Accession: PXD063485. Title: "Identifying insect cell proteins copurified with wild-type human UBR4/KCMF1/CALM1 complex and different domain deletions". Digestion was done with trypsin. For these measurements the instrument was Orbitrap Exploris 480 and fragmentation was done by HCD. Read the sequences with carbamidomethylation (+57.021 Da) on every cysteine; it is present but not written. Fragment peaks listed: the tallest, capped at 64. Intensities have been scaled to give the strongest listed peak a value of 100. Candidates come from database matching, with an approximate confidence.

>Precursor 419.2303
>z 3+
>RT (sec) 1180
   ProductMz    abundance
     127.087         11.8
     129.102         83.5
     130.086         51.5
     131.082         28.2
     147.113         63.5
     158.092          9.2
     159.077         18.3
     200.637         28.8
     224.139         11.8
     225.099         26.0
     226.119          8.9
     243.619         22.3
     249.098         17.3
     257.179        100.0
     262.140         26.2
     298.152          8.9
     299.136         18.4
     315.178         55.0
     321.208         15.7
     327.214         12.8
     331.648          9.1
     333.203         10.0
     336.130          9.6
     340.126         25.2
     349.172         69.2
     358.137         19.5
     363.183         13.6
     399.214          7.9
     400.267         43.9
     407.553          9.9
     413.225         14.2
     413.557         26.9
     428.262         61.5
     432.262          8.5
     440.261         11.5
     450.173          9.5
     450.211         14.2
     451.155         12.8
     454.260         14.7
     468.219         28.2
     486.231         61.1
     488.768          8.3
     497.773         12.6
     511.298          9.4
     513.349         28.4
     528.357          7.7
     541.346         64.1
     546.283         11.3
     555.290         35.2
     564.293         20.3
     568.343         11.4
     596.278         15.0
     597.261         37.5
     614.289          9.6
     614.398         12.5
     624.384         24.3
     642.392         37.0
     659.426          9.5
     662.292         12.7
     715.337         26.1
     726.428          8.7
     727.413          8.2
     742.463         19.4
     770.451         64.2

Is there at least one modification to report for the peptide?
No, nothing to report.

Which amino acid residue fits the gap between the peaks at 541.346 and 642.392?
The distance between the peaks is 101.046, which fits the residue mass of threonine (T), 101.048.

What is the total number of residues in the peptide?
Peptide length = 11 residues.

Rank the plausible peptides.
#1 SARILTQHSDK: 0.99

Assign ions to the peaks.
- 129.102: y1-H2O
- 349.172: y3
- 770.451: b7
- 541.346: b5
- 147.113: y1
- 428.262: b4
- 486.231: y4
- 315.178: b3
- 130.086: y1-NH3
- 400.267: a4
- 597.261: y5-NH3
- 642.392: b6
- 555.290: b10^2
- 513.349: a5
- 468.219: y4-H2O
- 131.082: a2
- 413.557: p-NH3^3
- 262.140: y2
- 715.337: y6
- 225.099: HS internal
- 340.126: HSD internal
- 624.384: b6-H2O
- 243.619: y4^2
- 742.463: a7
- 299.136: y5-NH3^2
- 159.077: b2
- 596.278: y5-H2O
- 454.260: b8^2
- 413.225: p-H2O^3
- 497.773: b9^2
- 614.398: a6
- 546.283: b10-H2O^2
- 614.289: y5
- 158.092: b3^2
- 298.152: b3-NH3
- 488.768: b9-H2O^2

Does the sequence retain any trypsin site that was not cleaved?
The peptide has 1, after R3.